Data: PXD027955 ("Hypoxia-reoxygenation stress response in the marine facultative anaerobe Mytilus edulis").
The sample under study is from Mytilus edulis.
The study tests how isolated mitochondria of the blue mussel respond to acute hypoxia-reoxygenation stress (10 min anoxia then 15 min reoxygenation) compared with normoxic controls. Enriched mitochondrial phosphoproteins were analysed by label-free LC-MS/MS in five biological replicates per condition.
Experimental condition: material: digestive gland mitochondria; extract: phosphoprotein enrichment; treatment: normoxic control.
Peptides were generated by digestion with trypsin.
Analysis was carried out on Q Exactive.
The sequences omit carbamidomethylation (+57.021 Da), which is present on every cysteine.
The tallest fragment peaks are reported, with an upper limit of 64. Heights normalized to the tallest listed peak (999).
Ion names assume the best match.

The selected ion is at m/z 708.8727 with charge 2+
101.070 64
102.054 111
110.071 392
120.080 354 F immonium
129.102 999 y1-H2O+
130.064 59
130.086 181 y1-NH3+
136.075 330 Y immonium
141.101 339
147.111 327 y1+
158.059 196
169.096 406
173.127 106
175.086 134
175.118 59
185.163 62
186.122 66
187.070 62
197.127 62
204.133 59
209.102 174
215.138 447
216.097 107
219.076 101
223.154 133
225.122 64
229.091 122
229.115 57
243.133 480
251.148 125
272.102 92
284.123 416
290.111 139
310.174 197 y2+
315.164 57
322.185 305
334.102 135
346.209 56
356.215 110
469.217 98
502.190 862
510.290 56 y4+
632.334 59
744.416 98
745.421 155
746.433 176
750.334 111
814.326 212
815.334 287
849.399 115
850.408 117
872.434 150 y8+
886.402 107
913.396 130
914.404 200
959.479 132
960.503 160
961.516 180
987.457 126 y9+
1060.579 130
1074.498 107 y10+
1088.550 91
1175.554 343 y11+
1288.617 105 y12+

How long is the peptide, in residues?
Peptide length = 13 residues.

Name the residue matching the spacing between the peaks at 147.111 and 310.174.
Observed 163.063, residue mass 163.063, matched to tyrosine (Y).

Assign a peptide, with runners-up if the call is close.
#1 KLTSDGSAFSLYK, probability 0.99

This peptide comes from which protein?
PLXNA (MEDL_5048, A0A8S3PZK8), residues 200 to 212 (other genes whose proteins hold it: 2).

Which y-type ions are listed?
y1, y2, y4, y8, y9, y10, y11 and y12.